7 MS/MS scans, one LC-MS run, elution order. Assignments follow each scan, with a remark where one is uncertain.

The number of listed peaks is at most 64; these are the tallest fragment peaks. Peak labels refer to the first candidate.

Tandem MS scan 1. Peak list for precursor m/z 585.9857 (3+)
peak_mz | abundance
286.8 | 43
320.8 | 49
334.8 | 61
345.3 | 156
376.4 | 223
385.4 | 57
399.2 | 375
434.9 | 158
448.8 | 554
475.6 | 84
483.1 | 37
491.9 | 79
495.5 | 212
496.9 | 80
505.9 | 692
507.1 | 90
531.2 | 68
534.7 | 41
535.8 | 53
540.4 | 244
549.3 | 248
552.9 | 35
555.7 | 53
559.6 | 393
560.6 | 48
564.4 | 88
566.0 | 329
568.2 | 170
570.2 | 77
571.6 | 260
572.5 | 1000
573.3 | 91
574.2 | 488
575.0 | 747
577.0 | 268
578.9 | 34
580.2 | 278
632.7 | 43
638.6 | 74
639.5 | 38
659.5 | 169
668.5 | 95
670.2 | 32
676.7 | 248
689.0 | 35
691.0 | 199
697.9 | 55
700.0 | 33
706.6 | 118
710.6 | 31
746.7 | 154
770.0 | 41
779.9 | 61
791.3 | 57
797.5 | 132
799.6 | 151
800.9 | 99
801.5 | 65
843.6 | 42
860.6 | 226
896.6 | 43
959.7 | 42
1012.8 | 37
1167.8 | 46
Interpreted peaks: {"376.4": "y1 +K[TMT6plex]", "475.6": "y2 +V", "572.5": "y3 +P", "286.8": "y3^2", "659.5": "y4 +S", "746.7": "y5 +S", "860.6": "y6 +N", "959.7": "y7 +V", "706.6": "y10^2 +WHE", "345.3": "b1 +[TMT6plex]-N[Deamidated]", "668.5": "b3 +WH", "334.8": "b3^2", "797.5": "b4 +E", "399.2": "b4^2", "896.6": "b5 +V", "448.8": "b5^2", "505.9": "b6^2 +N", "549.3": "b7^2 +S", "691.0": "b10^2 +SPV", "843.6": "y6-17", "496.9": "b6-18^2", "540.4": "b7-18^2", "580.2": "parent-18^3"}
Suggested sequence: [TMT6plex]-N[Deamidated]WHEVNSSPVK[TMT6plex], probability 99%
Backbone bonds with an ion: 9 of 10
Neutral mass: 1754.935 Da

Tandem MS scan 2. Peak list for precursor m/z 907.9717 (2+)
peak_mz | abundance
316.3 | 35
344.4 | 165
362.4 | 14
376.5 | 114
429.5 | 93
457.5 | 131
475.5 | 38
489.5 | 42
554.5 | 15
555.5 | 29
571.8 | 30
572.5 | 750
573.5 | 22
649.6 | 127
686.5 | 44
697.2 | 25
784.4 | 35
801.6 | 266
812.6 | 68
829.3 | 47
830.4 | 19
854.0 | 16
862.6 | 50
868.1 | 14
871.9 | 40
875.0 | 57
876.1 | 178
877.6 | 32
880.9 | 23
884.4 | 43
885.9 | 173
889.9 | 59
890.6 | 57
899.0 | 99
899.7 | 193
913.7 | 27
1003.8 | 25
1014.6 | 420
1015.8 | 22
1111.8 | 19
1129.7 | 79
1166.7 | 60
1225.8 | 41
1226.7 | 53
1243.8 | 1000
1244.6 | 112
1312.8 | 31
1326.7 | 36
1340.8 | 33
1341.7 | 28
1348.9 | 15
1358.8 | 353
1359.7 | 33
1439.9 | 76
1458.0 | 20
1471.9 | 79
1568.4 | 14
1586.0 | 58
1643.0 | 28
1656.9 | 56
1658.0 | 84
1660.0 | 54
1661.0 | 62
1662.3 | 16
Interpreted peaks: {"376.5": "y1 +K[TMT6plex]", "489.5": "y2 +I", "649.6": "y3 +C[Carbamidomethyl]", "812.6": "y4 +Y", "913.7": "y5 +T", "1014.6": "y6 +T", "1129.7": "y7 +D", "1243.8": "y8 +N", "1358.8": "y9 +N[Deamidated]", "1471.9": "y10 +I", "344.4": "b1 +[TMT6plex]-N", "457.5": "b2 +I", "572.5": "b3 +N[Deamidated]", "686.5": "b4 +N", "801.6": "b5 +D", "1166.7": "b8 +TTY", "1326.7": "b9 +C[Carbamidomethyl]", "1439.9": "b10 +I", "1225.8": "y8-18", "1226.7": "y8-17", "1340.8": "y9-18", "554.5": "b3-18", "555.5": "b3-17", "316.3": "a1", "429.5": "a2", "899.0": "parent-18^2", "573.5": "b3 M+1", "1015.8": "y6 M+1", "1244.6": "y8 M+1", "1359.7": "y9 M+1"}
Suggested sequence: [TMT6plex]-NIN[Deamidated]NDTTYC[Carbamidomethyl]IK[TMT6plex], probability 75% / [TMT6plex]-NINN[Deamidated]DTTYC[Carbamidomethyl]IK[TMT6plex], probability 25%
The doubt is over which residue is modified.
Neutral mass: 1813.929 Da

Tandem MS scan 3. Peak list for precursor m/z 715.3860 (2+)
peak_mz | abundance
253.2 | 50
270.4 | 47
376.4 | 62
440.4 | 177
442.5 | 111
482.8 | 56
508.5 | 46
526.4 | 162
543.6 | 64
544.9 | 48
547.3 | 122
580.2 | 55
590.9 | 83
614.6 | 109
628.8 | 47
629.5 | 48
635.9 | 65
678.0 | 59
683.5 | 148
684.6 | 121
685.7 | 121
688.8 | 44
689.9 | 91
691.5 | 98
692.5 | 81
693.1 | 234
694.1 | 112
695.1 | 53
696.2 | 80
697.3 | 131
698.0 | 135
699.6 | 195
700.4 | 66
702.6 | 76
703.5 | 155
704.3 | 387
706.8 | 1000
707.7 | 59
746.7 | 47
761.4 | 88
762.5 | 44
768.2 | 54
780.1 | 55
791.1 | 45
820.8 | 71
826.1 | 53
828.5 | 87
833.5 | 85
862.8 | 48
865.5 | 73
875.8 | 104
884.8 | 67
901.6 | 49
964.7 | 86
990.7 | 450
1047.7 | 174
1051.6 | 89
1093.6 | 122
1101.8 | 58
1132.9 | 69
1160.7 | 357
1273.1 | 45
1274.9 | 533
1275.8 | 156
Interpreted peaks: {"270.4": "y2 +NH", "440.4": "y4 +GL", "1101.8": "y10", "442.5": "b2 +[TMT6plex]-VI", "543.6": "b3 +T", "614.6": "b4 +A", "875.8": "b6 +FN", "990.7": "b7 +D", "1047.7": "b8 +G", "1160.7": "b9 +L", "1274.9": "b10 +N", "253.2": "y2-17", "1132.9": "a9", "706.8": "parent-18^2", "1275.8": "b10 M+1"}
Suggested sequence: [TMT6plex]-VITAFNDGLNH, probability 99%
Backbone bonds with an ion: 9 of 10
Neutral mass: 1428.757 Da
Specificity: one end was not made by the enzyme

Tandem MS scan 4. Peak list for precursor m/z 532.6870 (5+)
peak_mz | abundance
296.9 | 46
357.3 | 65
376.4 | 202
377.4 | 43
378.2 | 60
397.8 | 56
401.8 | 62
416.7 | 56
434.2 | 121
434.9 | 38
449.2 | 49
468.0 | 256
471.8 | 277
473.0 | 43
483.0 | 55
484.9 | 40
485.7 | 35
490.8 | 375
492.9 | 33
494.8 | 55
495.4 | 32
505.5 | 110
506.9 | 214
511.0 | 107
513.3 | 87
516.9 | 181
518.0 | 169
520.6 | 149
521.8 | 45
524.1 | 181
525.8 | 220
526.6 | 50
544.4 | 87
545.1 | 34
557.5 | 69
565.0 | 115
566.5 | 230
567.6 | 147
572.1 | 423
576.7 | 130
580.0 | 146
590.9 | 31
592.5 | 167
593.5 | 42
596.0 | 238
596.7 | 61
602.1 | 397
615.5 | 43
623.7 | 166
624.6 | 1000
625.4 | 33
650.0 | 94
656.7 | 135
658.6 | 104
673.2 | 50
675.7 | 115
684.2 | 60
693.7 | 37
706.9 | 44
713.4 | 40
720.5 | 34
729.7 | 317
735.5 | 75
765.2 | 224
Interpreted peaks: {"376.4": "y1 +K[TMT6plex]", "505.5": "y2 +E", "592.5": "y3 +S", "516.9": "y7^2", "566.5": "y8^2 +V", "602.1": "y9^2 +A", "658.6": "y10^2 +L", "706.9": "y11^2 +P", "735.5": "y12^2 +G", "713.4": "b4", "434.2": "b6^2 +PG", "596.0": "b9^2 +PPE", "624.6": "b10^2 +G", "729.7": "b12^2 +PL", "765.2": "b13^2 +A", "377.4": "y1 M+1", "593.5": "y3 M+1"}
Suggested sequence: [TMT6plex]-VLDRPGPPEGPLAVSDVTSEK[TMT6plex], carrying a calcium ion in place of two protons (+37.947 Da) at an undetermined site, probability 90%
Neutral mass: 2658.399 Da

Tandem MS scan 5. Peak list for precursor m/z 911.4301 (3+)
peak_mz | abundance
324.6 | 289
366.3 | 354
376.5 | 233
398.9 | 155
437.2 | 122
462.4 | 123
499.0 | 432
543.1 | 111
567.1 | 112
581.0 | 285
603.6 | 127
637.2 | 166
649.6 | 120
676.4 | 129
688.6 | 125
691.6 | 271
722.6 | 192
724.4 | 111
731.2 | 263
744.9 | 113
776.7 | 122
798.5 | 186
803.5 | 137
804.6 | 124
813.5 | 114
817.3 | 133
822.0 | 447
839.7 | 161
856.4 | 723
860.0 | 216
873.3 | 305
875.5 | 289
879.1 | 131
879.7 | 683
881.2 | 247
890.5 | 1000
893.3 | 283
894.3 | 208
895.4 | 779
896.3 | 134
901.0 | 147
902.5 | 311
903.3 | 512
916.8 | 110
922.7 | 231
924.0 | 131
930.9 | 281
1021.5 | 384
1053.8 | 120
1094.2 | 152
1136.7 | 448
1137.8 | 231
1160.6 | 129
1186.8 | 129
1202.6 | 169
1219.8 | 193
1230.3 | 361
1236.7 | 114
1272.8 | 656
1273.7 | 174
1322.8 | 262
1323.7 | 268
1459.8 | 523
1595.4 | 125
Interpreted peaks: {"1021.5": "y8", "1136.7": "y9 +D", "1322.8": "y10 +W", "1459.8": "y11 +H", "649.6": "b4", "398.9": "b5^2 +F", "499.0": "b7^2 +AE", "1272.8": "b9 +YL", "637.2": "b9^2", "798.5": "b11^2 +HW", "856.4": "b12^2 +D", "803.5": "y6-18", "924.0": "y14-18^2", "1137.8": "y9 M+1", "1273.7": "b9 M+1", "1323.7": "y10 M+1"}
Suggested sequence: [TMT6plex]-QGPHFAEYLHWDVTEEC[Carbamidomethyl]EVR picked at isotope +1, probability 70%
Neutral mass: 2731.268 Da (M+1 peak)

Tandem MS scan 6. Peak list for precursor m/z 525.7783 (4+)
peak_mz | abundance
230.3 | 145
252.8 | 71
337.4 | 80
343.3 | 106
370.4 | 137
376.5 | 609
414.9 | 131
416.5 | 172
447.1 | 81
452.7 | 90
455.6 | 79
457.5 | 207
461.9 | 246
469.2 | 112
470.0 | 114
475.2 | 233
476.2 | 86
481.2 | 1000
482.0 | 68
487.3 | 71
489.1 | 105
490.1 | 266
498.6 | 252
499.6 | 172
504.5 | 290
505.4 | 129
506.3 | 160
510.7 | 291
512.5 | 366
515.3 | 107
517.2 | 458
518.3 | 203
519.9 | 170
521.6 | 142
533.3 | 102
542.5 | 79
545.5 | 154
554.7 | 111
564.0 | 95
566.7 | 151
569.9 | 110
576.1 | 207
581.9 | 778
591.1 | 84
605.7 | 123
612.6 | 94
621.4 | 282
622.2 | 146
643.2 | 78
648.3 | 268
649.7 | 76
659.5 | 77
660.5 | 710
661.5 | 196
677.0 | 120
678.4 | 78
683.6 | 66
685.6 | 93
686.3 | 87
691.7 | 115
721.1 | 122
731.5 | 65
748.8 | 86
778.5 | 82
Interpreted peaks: {"376.5": "y1 +K[TMT6plex]", "504.5": "y2 +Q", "252.8": "y2^2", "621.4": "y9^2", "685.6": "y10^2 +Q", "721.1": "y11^2 +A", "778.5": "y12^2 +D", "545.5": "b3 +[TMT6plex]-SVE", "660.5": "b4 +D", "731.5": "b5 +A", "505.4": "y2 M+1", "661.5": "b4 M+1"}
Suggested sequence: [TMT6plex]-SVEDAQDVSLALTQK[TMT6plex] and a calcium ion in place of two protons (+37.947 Da), position not fixed by the fragments, probability 90%
Neutral mass: 2099.084 Da

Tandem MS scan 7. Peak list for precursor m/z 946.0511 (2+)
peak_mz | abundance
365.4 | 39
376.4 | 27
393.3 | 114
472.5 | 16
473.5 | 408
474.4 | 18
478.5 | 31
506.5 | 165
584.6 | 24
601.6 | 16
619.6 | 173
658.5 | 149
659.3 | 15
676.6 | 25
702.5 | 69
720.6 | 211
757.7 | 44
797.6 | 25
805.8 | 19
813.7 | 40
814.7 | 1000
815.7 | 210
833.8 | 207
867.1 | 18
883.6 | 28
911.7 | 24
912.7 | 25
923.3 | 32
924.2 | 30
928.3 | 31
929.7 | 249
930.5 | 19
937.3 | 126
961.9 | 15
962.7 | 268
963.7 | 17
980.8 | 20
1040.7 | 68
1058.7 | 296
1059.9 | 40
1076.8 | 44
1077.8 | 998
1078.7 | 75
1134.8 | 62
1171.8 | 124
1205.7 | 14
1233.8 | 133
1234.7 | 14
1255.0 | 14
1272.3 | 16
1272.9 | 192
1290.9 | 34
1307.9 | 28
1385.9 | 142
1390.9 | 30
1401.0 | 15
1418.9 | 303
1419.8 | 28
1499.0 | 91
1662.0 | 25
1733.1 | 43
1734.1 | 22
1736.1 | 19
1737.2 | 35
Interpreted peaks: {"376.4": "y1 +K[TMT6plex]", "473.5": "y2 +P", "658.5": "y4 +GQ", "757.7": "y5 +V", "814.7": "y6 +G", "929.7": "y7 +N[Deamidated]", "1058.7": "y8 +E", "1171.8": "y9 +I", "1385.9": "y11 +LT", "1499.0": "y12 +I", "393.3": "b1 +[TMT6plex]-Y", "506.5": "b2 +I", "619.6": "b3 +L", "720.6": "b4 +T", "833.8": "b5 +I", "962.7": "b6 +E", "1077.8": "b7 +N[Deamidated]", "1134.8": "b8 +G", "1233.8": "b9 +V", "1290.9": "b10 +G", "1418.9": "b11 +Q", "584.6": "y3-17", "797.6": "y6-17", "911.7": "y7-18", "912.7": "y7-17", "1040.7": "y8-18", "702.5": "b4-18", "1401.0": "b11-18", "365.4": "a1", "478.5": "a2", "1390.9": "a11", "1272.9": "y10 or b10-18", "937.3": "parent-18^2", "474.4": "y2 M+1", "930.5": "y7 M+1", "963.7": "b6 M+1", "1078.7": "b7 M+1", "1234.7": "b9 M+1", "1419.8": "b11 M+1"}
Suggested sequence: [TMT6plex]-YILTIEN[Deamidated]GVGQPK[TMT6plex], probability 99%
Backbone bonds with an ion: 12 of 12
Neutral mass: 1890.088 Da

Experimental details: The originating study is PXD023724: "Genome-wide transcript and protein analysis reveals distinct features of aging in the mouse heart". Sample: Mus musculus. The sample: strain: Diversity Outbred; material: heart; mixed in run: 10 mice of ages 6, 12 and 18 months, both sexes. Enzymatic digestion was performed using trypsin. Acquired on Orbitrap Fusion with CID. Fragment masses are of low resolution, good to about 0.5 m/z.